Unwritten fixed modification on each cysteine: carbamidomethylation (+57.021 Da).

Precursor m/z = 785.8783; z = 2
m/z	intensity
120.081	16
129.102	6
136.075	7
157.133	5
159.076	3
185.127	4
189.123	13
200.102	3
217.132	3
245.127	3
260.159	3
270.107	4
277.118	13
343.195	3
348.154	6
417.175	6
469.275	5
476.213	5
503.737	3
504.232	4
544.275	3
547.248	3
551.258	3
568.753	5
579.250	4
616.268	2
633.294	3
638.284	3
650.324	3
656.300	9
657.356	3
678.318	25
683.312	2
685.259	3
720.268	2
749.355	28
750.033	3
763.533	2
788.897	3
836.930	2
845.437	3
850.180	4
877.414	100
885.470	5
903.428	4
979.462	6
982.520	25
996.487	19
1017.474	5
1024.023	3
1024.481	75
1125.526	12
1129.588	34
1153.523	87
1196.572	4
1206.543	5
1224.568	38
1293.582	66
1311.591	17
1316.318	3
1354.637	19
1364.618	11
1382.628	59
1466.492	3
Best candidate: SGRDYVAQFEASALG (prob. 99%)
Elemental formula: C68H103N19O24
Calculated monoisotopic mass: 1569.7423 Da
Precursor error: -0.2 ppm
Share of listed intensity explained: 81%
Backbone bonds with an ion: 9 of 14
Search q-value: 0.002
From protein: Apolipoprotein A-I (APOA1, P15497)
Marked peaks: 189.123 is y2 | 260.159 is y3 | 579.250 is b5 | 678.318 is b6 | 749.355 is b7 | 877.414 is b8 | 1024.481 is b9 | 1153.523 is b10 | 1224.568 is b11 | 1311.591 is b12 | 656.300 is b12 2+ | 1382.628 is b13 | 503.737 is b9-H2O 2+ | 504.232 is b9-NH3 2+ | 568.753 is b10-NH3 2+ | 1206.543 is b11-H2O | 1293.582 is b12-H2O | 1364.618 is b13-H2O | 551.258 is a5 | 650.324 is a6 | 996.487 is a9 | 1125.526 is a10 | 1196.572 is a11 | 1354.637 is a13 | 157.133 is AL-CO internal | 159.076 is AS internal | 185.127 is AL internal | 200.102 is AQ internal | 277.118 is FE internal | 343.195 is ASAL internal | 348.154 is FEA internal | 476.213 is AQFE internal | 120.081 is imm. F | 136.075 is imm. Y

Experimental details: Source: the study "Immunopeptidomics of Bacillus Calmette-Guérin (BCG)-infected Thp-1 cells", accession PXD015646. Sample preparation did not include digestion with a protease. Note that the instrument was Orbitrap Fusion Lumos.